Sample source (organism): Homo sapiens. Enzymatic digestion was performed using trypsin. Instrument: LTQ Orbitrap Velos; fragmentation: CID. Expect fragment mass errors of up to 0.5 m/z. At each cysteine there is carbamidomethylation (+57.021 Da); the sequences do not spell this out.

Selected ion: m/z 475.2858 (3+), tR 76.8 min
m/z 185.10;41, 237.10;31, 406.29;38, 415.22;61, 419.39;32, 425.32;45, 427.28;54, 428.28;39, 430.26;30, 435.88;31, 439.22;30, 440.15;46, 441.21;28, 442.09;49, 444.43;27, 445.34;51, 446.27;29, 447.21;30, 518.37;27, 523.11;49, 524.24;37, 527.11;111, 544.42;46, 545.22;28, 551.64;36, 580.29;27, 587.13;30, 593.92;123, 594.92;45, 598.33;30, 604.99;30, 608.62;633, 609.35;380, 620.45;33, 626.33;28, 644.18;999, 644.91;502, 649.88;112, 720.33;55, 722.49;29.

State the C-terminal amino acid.
R = arginine.

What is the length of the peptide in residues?
11 residues in total.

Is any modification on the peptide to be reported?
Yes. Modification entry: a heavy SILAC label on K1, a heavy SILAC label on R10 and a heavy SILAC label on R11.

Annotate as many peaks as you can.
185.10 = y1 | 527.11 = y8++ | 608.62 = y9++ | 644.18 = y10++ | 620.45 = b10++

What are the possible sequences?
K(+8)AYELALYLR(+10)R(+10)
Est. probability: 95%

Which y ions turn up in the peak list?
y1, y8, y9 and y10.

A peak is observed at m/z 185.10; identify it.
m/z 185.10 is due to y1, that is, the last residue (R), charge 1+.